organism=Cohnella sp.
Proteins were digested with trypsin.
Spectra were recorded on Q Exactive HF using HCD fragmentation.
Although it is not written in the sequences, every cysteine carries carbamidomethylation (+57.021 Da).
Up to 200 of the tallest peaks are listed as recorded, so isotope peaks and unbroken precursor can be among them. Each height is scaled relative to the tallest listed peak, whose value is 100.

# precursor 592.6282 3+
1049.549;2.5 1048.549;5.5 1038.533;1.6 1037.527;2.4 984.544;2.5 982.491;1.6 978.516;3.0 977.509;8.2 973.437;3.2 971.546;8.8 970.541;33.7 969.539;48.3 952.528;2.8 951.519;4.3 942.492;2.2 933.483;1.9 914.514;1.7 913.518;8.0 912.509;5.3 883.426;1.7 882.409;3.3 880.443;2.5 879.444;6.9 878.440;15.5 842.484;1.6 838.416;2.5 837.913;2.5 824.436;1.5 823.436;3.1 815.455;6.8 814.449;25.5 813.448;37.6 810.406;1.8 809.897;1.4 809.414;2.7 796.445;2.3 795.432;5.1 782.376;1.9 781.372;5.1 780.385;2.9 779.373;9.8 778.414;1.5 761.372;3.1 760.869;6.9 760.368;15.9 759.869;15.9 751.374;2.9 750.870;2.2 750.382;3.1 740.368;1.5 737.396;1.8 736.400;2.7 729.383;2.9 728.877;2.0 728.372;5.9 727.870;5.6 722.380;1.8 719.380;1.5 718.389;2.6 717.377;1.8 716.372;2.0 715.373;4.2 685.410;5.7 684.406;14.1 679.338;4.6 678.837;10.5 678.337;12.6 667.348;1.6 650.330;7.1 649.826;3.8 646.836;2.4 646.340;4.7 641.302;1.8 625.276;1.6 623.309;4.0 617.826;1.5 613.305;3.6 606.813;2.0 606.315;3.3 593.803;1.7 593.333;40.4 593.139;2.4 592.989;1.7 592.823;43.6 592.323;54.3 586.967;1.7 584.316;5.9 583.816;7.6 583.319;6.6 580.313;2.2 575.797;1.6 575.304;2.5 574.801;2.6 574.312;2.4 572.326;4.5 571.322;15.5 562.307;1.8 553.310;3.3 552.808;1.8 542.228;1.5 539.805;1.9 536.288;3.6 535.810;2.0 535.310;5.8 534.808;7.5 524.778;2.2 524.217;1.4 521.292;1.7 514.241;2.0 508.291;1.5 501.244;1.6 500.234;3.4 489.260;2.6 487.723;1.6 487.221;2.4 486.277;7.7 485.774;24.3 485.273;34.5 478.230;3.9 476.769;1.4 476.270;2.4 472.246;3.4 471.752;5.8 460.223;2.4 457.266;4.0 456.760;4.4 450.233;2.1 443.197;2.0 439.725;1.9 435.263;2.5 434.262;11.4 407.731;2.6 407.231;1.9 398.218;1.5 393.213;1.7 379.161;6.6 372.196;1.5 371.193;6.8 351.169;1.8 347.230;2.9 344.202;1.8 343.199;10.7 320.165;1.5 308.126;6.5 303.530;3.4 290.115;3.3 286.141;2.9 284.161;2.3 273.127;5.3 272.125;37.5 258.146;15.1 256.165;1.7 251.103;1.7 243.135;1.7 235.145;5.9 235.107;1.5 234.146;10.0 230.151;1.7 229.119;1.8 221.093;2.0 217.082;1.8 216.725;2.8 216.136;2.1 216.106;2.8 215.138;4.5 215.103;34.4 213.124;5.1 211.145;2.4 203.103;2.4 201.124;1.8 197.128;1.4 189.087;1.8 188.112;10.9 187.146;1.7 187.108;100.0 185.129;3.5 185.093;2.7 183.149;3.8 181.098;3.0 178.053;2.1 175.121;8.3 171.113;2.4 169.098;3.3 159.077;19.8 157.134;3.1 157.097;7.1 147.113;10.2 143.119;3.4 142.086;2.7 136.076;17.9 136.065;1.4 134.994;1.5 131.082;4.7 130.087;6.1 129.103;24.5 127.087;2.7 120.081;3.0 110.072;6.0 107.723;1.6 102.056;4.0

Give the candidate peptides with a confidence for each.
TGVYGSYAVVEEM[Oxidation]AKR - 99%

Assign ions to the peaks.
175.121 (y1); 521.292 (y4); 650.330 (y5); 779.373 (y6); 878.440 (y7); 439.725 (y7^2); 977.509 (y8); 489.260 (y8^2); 1048.549 (y9); 524.778 (y9^2); 606.315 (y10^2); 649.826 (y11^2); 678.337 (y12^2); 759.869 (y13^2); 837.913 (y15^2); 159.077 (b2); 258.146 (b3); 478.230 (b5); 715.373 (y6-CH4SO); 814.449 (y7-CH4SO); 913.518 (y8-CH4SO); 984.544 (y9-CH4SO); 574.312 (y10-CH4SO^2); 617.826 (y11-CH4SO^2); 646.340 (y12-CH4SO^2); 727.870 (y13-CH4SO^2); 750.870 (y13-H2O^2); 460.223 (b5-H2O); 131.082 (a2); 230.151 (a3); 450.233 (a5); 290.115 (internal-YGS-H2O); 308.126 (internal-YGS); 379.161 (internal-GSYA); 102.056 (Imm-E); 136.076 (Imm-Y); 606.813 (y10^2 isotope); 646.836 (y12-CH4SO^2 isotope); 678.837 (y12^2 isotope); 679.338 (y12^2 2nd isotope); 716.372 (y6-CH4SO isotope); 717.377 (y6-CH4SO 2nd isotope); 728.372 (y13-CH4SO^2 isotope); 728.877 (y13-CH4SO^2 2nd isotope); 729.383 (y13-CH4SO^2 3rd isotope); 751.374 (y13-H2O^2 isotope); 760.368 (y13^2 isotope); 760.869 (y13^2 2nd isotope); 761.372 (y13^2 3rd isotope); 815.455 (y7-CH4SO isotope); 838.416 (y15^2 isotope); 879.444 (y7 isotope); 880.443 (y7 2nd isotope); 914.514 (y8-CH4SO isotope); 978.516 (y8 isotope); 1049.549 (y9 isotope)

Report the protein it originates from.
DUF1906 domain-containing protein (KB449_26385, A0ABT6TNW7, Cohnella hashimotonis), residues 128 to 143.